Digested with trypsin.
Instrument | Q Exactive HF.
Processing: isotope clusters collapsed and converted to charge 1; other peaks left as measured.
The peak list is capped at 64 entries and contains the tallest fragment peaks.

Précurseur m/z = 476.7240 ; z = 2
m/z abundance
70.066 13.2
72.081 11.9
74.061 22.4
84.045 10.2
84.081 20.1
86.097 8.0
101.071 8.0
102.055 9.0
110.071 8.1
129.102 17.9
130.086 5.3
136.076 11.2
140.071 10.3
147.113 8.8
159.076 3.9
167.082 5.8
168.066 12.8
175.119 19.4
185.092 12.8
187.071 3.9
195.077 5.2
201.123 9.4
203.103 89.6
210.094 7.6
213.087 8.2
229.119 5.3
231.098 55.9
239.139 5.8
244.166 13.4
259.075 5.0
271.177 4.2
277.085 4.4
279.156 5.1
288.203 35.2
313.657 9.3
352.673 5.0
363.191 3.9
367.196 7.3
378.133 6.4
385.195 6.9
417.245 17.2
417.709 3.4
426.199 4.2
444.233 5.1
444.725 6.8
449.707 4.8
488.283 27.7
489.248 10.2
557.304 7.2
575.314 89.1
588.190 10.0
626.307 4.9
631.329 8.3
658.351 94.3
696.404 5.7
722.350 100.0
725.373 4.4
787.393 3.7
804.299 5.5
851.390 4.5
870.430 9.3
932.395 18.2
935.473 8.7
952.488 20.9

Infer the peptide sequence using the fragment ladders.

The precursor has m/z 476.7240 and charge 2+, which gives a neutral mass of 951.433 Da.

Take water plus a proton (19.018) as the start and read the y series from the C-terminus:
y1 175.119: +156.101 = R
y2 288.203: +113.084 = L/I
y3 417.245: +129.042 = E
y4 488.283: +71.038 = A
y5 575.314: +87.031 = S
y6 722.350: +147.036 = M(+15.99)
y7 851.390: +129.040 = E
Difference between MH+ and the last y ion: 101.05 = T

b series, read from the N-terminus, beginning at a proton (1.007):
b2 231.098: +230.091 = a gap, perhaps E + T, or M + V
b3 378.133: +147.035 = M(+15.99)

The matching sequence is TEM[Oxidation]SAEIR, which has a calculated mass of 951.433 Da. The steps do not tell L from I, so the letters chosen there are not shown by the ladders.

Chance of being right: 99%
Labelled peaks: 74.06 a1+, 84.05 Imm-E-H2O, 86.10 Imm-L/I, 102.06 Imm-E, 159.08 int. SA, 175.12 y1+, 203.10 a2+, 213.09 b2-H2O+, 231.10 b2+, 259.08 int. EM[Oxidation]-H2O, 271.18 y2-NH3+, 277.09 int. EM[Oxidation], 279.16 y5-H2O++, 288.20 y2+, 352.67 y6-H2O++, 378.13 b3+, 417.25 y3+, 426.20 y7++, 444.73 parent-CH4SO++, 488.28 y4+, 557.30 y5-H2O+, 575.31 y5+, 658.35 y6-CH4SO+, 722.35 y6+, 787.39 y7-CH4SO+, 851.39 y7+